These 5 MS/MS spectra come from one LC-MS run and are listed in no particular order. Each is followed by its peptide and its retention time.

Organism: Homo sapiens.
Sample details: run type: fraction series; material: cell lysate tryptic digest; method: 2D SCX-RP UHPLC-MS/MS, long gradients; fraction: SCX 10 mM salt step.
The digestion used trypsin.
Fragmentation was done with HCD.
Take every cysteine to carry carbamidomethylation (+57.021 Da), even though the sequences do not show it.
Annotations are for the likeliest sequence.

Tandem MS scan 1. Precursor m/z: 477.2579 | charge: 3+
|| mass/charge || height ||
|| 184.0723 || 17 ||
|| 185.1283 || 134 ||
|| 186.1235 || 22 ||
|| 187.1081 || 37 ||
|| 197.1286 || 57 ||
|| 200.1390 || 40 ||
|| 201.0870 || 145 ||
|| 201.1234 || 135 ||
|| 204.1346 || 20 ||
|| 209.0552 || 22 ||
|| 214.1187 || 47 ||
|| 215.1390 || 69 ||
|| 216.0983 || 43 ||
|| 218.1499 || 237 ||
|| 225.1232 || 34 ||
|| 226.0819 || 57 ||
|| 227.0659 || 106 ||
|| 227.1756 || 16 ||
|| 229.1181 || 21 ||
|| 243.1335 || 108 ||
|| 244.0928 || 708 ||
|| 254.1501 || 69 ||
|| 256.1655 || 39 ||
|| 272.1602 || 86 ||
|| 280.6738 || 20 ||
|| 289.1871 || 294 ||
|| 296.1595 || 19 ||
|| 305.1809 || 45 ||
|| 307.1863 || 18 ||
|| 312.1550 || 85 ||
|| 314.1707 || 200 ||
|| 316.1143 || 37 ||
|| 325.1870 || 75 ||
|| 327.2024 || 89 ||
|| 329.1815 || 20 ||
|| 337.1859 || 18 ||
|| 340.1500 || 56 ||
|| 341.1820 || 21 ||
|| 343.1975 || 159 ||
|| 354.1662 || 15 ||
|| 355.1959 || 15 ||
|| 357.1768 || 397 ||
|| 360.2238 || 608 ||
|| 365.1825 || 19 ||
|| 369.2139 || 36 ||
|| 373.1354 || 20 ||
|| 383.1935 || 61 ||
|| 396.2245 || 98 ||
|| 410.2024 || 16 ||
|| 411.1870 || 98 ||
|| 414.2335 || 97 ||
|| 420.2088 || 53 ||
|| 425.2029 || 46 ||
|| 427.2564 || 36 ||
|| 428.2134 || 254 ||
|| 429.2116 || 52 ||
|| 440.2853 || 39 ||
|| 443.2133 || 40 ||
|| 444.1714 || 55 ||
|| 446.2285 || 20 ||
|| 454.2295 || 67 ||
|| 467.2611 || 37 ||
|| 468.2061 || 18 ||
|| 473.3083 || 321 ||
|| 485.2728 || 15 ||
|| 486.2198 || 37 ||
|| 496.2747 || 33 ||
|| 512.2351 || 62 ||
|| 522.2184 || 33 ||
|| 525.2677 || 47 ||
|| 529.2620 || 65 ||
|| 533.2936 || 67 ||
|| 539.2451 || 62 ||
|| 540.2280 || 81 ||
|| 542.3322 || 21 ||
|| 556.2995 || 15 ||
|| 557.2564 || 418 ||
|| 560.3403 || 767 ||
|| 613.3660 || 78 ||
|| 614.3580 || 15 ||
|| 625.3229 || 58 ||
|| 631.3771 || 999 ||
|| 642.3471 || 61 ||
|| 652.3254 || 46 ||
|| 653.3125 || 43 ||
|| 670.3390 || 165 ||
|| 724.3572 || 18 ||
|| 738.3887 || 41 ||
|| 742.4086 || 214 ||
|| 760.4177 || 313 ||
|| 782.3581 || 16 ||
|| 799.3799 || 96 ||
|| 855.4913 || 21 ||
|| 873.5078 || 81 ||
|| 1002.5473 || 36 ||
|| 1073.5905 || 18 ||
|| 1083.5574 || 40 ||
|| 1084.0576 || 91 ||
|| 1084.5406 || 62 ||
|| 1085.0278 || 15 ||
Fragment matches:
y2+: 218.1499
y3+: 289.1871
y4+: 360.2238
y5+: 473.3083
y6+: 560.3403
y6++: 280.6738
y7+: 631.3771
y8+: 760.4177
y9+: 873.5078
y10+: 1002.5473
y11+: 1073.5905
y12+++: 396.2245
b2+: 244.0928
b3+: 357.1768
b4+: 428.2134
b5+: 557.2564
b6+: 670.3390
b7+: 799.3799
y2-H2O+: 200.1390
y2-NH3+: 201.1234
y3-NH3+: 272.1602
y4-NH3+: 343.1975
y6-H2O+: 542.3322
y7-H2O+: 613.3660
y7-H2O++: 307.1863
y8-H2O+: 742.4086
y9-H2O+: 855.4913
b2-H2O+: 226.0819
b2-NH3+: 227.0659
b3-NH3+: 340.1500
b4-H2O+: 410.2024
b4-NH3+: 411.1870
b5-H2O+: 539.2451
b5-NH3+: 540.2280
b6-H2O+: 652.3254
b6-NH3+: 653.3125
b7-NH3+: 782.3581
a2+: 216.0983
a3+: 329.1815
a5+: 529.2620
a6+: 642.3471
int IA: 185.1283
int AQ(deam): 201.0870
int AAA: 214.1187
int Q(deam)L-CO: 215.1390
int Q(deam)L: 243.1335
int LAA: 256.1655
int IAQ(deam): 314.1707
int LAAA: 327.2024
int IAQ(deam)L: 427.2564
int AQ(deam)LE: 443.2133
Peptide: DQIAQ(deam)LEASLAAAK (0.99)
Retention time: 128.8 min

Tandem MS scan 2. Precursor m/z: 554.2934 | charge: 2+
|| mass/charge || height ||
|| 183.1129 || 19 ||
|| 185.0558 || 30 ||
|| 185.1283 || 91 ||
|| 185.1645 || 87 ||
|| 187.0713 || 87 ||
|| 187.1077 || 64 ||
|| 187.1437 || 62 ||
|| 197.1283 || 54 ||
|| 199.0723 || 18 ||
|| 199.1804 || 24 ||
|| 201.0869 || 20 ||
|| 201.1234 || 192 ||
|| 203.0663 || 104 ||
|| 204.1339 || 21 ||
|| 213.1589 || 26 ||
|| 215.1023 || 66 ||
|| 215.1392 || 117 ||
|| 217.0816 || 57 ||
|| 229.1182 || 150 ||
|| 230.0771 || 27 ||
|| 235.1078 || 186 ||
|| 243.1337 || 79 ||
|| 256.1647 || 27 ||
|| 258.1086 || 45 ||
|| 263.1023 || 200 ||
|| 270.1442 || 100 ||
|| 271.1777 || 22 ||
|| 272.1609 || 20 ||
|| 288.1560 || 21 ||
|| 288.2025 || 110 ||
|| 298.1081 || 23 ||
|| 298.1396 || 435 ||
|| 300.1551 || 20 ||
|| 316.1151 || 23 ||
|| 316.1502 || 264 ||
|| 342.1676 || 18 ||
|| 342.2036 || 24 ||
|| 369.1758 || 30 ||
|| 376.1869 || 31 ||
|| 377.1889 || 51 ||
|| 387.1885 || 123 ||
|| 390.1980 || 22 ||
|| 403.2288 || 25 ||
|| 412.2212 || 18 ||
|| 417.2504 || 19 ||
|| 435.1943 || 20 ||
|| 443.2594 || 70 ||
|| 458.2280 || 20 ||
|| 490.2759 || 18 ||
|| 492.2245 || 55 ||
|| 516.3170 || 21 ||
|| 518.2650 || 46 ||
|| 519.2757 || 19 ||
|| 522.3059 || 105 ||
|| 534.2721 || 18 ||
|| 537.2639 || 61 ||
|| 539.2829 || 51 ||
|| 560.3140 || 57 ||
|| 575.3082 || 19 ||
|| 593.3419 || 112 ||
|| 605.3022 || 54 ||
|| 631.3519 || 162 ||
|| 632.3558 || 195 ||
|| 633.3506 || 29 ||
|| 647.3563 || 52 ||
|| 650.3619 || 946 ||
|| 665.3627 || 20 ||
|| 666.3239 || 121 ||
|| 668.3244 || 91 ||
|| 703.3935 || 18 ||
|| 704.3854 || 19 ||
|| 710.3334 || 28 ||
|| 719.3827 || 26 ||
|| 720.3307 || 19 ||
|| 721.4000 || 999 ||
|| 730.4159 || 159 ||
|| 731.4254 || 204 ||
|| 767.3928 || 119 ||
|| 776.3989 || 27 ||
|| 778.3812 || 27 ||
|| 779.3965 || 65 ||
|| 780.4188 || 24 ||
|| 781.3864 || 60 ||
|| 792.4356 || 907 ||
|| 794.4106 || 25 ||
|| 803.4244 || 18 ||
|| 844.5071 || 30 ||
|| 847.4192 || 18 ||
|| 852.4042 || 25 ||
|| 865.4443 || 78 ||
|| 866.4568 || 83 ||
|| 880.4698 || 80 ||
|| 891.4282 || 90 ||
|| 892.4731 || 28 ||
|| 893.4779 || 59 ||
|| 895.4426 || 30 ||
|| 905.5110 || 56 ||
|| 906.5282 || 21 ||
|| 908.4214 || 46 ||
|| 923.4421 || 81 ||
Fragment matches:
y2+: 288.2025
y4+: 522.3059
y5+: 593.3419
y6+: 650.3619
y7+: 721.4000
y8+: 792.4356
y9+: 905.5110
b2+: 203.0663
b3+: 316.1502
b4+: 387.1885
b5+: 458.2280
y2-NH3+: 271.1777
y6-H2O+: 632.3558
y7-H2O+: 703.3935
b2-H2O+: 185.0558
b3-H2O+: 298.1396
b4-H2O+: 369.1758
a3+: 288.1560
int SL-H2O: 183.1129
int LA: 185.1283
int SL: 201.1234
int SF: 235.1078
int LAA: 256.1647
int SLA: 272.1609
Peptide: DSLAAGASFLR (0.99)
Retention time: 96.8 min

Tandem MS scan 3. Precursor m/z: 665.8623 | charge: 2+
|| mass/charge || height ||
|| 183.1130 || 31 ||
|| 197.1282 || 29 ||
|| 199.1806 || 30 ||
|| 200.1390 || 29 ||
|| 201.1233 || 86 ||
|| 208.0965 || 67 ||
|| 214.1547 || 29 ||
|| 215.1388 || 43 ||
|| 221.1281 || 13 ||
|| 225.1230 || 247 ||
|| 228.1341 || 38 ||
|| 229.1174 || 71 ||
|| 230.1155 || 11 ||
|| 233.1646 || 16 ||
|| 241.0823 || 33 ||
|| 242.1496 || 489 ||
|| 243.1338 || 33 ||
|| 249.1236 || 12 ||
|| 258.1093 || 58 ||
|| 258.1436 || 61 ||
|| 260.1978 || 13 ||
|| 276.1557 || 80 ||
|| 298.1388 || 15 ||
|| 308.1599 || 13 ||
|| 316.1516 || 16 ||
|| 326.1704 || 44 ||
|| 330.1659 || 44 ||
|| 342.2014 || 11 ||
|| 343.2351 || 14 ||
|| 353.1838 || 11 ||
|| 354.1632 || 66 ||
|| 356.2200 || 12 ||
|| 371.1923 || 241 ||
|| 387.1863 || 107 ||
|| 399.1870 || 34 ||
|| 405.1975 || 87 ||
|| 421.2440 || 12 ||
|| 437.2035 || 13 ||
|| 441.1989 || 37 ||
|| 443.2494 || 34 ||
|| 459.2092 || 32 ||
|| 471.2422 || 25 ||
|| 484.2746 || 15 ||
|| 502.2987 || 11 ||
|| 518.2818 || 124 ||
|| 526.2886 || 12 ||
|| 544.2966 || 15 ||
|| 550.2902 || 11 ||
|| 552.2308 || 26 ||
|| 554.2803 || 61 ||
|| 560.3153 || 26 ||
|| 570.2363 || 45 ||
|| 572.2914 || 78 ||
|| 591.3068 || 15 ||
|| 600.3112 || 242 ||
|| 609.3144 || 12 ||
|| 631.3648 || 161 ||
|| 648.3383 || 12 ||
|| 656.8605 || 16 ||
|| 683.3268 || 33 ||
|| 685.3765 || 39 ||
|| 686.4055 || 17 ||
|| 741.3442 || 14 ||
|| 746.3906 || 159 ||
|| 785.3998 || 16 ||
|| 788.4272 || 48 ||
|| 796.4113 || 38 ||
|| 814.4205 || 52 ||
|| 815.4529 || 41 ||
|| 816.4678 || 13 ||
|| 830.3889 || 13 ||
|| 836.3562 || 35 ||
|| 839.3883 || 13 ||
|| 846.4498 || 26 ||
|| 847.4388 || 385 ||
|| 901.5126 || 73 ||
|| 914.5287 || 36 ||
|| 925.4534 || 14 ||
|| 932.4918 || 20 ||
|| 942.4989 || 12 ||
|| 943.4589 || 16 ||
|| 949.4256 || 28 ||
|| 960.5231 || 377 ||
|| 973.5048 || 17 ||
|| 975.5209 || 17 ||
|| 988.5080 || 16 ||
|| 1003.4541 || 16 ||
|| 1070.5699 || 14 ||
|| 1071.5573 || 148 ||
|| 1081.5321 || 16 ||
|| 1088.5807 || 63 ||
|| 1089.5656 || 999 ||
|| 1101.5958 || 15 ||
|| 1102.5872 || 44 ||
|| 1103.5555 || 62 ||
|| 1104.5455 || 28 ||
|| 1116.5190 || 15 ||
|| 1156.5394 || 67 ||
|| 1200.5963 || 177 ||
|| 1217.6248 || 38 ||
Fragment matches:
y2+: 276.1557
y3+: 405.1975
y4+: 518.2818
y5+: 631.3648
y6+: 746.3906
y7+: 847.4388
y8+: 960.5231
y9+: 1089.5656
y10+: 1217.6248
y10++: 609.3144
b2+: 242.1496
b3+: 371.1923
b4+: 484.2746
y2-H2O+: 258.1436
y3-H2O+: 387.1863
y9-H2O+: 1071.5573
y10-NH3+: 1200.5963
y10-H2O++: 600.3112
b2-NH3+: 225.1230
b3-H2O+: 353.1838
b3-NH3+: 354.1632
b6-NH3+: 683.3268
b7-NH3+: 796.4113
a2+: 214.1547
int LT-H2O: 197.1282
int DL-CO: 201.1233
int LT: 215.1388
int DL: 229.1174
int QE-CO: 230.1155
int EL: 243.1338
int QE: 258.1093
int LTD: 330.1659
int DLL: 342.2014
int LLQ(deam): 356.2200
int LTDL: 443.2494
int ELTD: 459.2092
int DLLQ(deam): 471.2422
Peptide: LQELTDLLQ(deam)EK (0.99)
Retention time: 115.1 min

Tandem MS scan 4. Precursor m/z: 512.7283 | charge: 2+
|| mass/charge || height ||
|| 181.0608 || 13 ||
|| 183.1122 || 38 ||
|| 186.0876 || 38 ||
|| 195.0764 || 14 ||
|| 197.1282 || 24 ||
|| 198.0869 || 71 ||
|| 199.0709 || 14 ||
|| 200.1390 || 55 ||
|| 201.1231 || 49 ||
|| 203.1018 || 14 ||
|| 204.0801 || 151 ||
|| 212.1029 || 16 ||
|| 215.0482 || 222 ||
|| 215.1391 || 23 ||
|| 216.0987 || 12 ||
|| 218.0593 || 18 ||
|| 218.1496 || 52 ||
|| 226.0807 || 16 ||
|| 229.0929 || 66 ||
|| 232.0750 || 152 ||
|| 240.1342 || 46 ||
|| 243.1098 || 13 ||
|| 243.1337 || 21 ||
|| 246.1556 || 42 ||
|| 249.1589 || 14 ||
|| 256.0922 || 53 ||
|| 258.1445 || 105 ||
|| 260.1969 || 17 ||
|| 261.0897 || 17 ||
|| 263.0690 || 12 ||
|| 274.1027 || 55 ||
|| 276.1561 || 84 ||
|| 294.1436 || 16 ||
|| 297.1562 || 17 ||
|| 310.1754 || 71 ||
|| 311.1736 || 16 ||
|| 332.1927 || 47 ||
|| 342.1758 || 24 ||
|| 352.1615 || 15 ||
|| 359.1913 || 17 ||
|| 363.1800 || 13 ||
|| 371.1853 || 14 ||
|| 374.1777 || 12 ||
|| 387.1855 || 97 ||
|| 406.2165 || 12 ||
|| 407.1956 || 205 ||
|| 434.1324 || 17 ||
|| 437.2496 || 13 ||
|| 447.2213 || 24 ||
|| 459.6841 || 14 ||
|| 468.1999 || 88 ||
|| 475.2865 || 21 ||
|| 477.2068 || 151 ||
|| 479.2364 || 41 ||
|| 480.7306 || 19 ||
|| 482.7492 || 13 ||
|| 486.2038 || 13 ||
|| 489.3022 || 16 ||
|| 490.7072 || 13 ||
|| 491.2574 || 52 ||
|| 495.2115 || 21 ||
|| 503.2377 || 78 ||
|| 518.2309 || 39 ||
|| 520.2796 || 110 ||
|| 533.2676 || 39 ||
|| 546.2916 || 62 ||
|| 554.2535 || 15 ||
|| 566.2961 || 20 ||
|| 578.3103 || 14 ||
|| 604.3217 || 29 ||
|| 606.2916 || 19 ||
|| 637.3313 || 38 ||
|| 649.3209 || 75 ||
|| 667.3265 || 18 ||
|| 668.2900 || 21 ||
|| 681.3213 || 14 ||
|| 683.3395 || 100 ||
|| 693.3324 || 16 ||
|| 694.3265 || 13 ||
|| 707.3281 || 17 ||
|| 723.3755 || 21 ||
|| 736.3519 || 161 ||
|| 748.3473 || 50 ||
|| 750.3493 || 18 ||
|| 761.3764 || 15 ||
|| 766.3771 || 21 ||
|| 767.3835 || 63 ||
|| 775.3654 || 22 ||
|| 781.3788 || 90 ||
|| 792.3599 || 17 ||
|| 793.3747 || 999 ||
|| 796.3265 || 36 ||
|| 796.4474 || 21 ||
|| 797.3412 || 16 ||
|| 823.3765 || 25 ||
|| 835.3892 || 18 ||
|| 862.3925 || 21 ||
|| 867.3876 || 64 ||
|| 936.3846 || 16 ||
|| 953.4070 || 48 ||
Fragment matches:
y2+: 276.1561
y3+: 407.1956
y4+: 520.2796
y5+: 649.3209
y6+: 736.3519
y7+: 793.3747
y8+: 953.4070
y8++: 477.2068
b2+: 232.0750
y2-H2O+: 258.1445
y7-H2O+: 775.3654
y8-NH3+: 936.3846
y8-H2O++: 468.1999
a2+: 204.0801
int EI-CO: 215.1391
int CG: 218.0593
int EI: 243.1337
int GSE-H2O: 256.0922
int MQ(deam): 261.0897
int GSE: 274.1027
int GSEI: 387.1855
int CGSE: 434.1324
Peptide: ACGSEIMQ(deam)K (0.99)
Retention time: 34.0 min

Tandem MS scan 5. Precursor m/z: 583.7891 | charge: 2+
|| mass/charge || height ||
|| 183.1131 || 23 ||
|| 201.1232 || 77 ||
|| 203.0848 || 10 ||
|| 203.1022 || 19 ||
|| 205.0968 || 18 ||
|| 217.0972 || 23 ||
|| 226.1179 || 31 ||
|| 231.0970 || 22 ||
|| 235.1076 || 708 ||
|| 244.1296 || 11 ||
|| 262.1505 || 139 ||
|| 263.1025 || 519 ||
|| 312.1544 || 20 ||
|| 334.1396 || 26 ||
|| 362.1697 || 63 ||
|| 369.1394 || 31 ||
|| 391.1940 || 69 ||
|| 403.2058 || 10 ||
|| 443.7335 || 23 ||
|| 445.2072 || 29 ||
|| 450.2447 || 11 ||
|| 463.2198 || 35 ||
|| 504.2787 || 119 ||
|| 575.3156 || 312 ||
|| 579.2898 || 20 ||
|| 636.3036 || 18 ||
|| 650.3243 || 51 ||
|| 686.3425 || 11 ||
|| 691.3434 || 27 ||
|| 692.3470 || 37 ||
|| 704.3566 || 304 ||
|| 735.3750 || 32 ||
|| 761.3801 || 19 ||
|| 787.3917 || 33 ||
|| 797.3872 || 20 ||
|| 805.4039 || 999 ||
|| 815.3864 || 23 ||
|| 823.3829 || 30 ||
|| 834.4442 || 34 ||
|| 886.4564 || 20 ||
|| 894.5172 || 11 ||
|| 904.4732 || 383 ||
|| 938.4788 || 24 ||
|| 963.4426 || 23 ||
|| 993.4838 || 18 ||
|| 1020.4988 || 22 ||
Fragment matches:
y2+: 262.1505
y3+: 391.1940
y4+: 504.2787
y5+: 575.3156
y6+: 704.3566
y7+: 805.4039
y7++: 403.2058
y8+: 904.4732
b2+: 263.1025
b3+: 362.1697
b4+: 463.2198
y6-H2O+: 686.3425
y7-H2O+: 787.3917
y8-H2O+: 886.4564
y8-H2O++: 443.7335
b4-H2O+: 445.2072
a2+: 235.1076
int VT-H2O: 183.1131
int VT: 201.1232
int TE-CO: 203.1022
int TE: 231.0970
Peptide: DFVTEALQ(deam)SR (0.99)
Retention time: 115.3 min